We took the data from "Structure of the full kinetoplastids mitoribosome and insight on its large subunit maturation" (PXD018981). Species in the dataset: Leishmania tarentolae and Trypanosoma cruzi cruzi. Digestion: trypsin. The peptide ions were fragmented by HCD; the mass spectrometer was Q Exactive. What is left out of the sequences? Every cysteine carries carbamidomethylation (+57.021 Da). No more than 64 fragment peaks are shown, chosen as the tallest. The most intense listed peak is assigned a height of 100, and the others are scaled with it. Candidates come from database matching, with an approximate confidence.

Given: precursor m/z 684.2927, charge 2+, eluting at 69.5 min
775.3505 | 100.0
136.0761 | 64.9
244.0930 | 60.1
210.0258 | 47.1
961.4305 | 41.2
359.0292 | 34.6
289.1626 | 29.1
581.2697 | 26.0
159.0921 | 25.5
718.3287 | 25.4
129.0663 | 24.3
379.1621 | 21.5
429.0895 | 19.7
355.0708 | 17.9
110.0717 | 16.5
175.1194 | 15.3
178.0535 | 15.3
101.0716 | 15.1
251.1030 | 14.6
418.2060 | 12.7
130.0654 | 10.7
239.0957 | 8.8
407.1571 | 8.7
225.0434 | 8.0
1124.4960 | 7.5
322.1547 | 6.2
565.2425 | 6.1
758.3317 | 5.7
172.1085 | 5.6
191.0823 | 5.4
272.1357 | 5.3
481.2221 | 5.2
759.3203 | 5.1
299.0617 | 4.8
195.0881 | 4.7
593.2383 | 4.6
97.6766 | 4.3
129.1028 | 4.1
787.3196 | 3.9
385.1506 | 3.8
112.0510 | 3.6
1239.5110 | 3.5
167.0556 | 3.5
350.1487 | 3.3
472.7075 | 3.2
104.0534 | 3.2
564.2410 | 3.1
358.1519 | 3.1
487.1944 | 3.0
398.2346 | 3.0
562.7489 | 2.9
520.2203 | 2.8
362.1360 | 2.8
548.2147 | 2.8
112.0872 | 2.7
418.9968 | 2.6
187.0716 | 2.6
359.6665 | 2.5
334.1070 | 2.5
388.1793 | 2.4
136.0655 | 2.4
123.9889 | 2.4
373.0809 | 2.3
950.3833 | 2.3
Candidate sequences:
1. GADYWGHYENR, secure, 99%
Modifications: none | Chemical formula: C61H78N18O19 | Precursor error: +1.3 ppm | Backbone bonds with an ion: 9 of 10 | From protein: Uncharacterized protein (LtaPh_1912651, A0A640KEC3) | Species: Leishmania tarentolae | Residues the ladder does not order: G1-A2
Peak assignments:
101.0716 a2
110.0717 imm H
112.0872 imm R-NH3
129.0663 b2
136.0761 imm Y
159.0921 imm W
175.1194 y1
187.0716 internal AD
195.0881 internal GH
244.0930 b3
272.1357 y2-NH3
289.1626 y2
322.1547 internal YW-CO
350.1487 internal YW
358.1519 internal GHY
359.6665 y5 2+
379.1621 a4
388.1793 y6 2+
407.1571 b4
418.2060 y3
472.7075 y7-NH3 2+
481.2221 y7 2+
487.1944 internal GHYE
562.7489 y8 2+
564.2410 y4-NH3
565.2425 a5
581.2697 y4
593.2383 b5
718.3287 y5
759.3203 a7
775.3505 y6
787.3196 b7
950.3833 b8
961.4305 y7
1124.4960 y8
1239.5110 y9